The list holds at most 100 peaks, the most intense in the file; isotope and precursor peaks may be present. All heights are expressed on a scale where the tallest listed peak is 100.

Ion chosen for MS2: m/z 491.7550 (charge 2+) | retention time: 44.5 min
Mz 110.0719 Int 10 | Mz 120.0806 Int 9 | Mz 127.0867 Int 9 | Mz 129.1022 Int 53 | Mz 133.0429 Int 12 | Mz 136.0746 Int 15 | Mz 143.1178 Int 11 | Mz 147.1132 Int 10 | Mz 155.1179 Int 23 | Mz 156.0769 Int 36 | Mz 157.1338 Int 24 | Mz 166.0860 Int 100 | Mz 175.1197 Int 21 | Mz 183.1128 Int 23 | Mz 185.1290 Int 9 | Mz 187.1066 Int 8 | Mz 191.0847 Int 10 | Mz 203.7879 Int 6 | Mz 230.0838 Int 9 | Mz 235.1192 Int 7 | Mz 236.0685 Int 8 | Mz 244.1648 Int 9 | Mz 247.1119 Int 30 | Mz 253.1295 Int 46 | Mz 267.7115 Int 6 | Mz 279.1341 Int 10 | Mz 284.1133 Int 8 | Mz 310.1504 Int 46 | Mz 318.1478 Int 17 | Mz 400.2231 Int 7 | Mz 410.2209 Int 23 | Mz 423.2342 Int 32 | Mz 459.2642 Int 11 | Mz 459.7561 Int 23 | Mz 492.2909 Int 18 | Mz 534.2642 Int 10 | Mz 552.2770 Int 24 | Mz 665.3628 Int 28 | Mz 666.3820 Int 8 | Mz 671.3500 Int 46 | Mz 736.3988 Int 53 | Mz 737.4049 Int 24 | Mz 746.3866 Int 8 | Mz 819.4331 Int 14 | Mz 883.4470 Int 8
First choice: VM(ox)ALELGPH
How sure: high
Other candidates: n/a
PTMs: oxidation on M2; Chemical formula: C43H71N11O13S; Error: +0.1 ppm; Intensity explained: 47%; Cleavages seen: 7 of 8; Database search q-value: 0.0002; Protein's organism: Homo sapiens; Cleavage: one end was not made by the enzyme
Marked peaks:
- immonium H, 110.07
- y1, 156.08
- b2-CH4SO, 183.11
- y2-H2O, 235.12
- b2, 247.11
- y2, 253.13
- y3, 310.15
- b3, 318.15
- y4, 423.23
- prec-CH4SO++, 459.76
- y5-H2O, 534.26
- y5, 552.28
- y6, 665.36
- b7-CH4SO, 666.38
- y7, 736.40
- y7 M+1, 737.40
- y8-CH4SO, 819.43

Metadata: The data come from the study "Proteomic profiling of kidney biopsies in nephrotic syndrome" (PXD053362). Sample organism: Homo sapiens. Recorded for this sample: material: laser-microdissected kidney biopsy tissue (FFPE); clinical group: idiopathic nephrotic syndrome. Digestion enzyme: trypsin. Note that the data were acquired on Orbitrap Exploris 480 with HCD fragmentation.